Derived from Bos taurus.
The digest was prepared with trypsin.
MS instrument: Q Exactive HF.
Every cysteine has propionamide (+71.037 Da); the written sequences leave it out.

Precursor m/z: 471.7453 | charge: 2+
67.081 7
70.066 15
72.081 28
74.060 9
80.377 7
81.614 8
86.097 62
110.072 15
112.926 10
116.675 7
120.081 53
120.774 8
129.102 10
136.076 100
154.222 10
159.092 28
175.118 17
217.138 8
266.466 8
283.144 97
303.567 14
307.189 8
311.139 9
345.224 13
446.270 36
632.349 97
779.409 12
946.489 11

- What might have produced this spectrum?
  * YFWTGLR (confident)

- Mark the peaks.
  m/z 74.060: Imm-T
m/z 86.097: Imm-L/I
m/z 120.081: Imm-F
m/z 136.076: Imm-Y
m/z 159.092: Imm-W
m/z 175.118: y1
m/z 283.144: a2
m/z 311.139: b2
m/z 345.224: y3
m/z 446.270: y4
m/z 632.349: y5
m/z 779.409: y6

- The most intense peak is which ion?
  m/z 136.076 is due to Imm-Y, that is, the immonium ion of tyrosine.

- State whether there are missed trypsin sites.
  None were missed.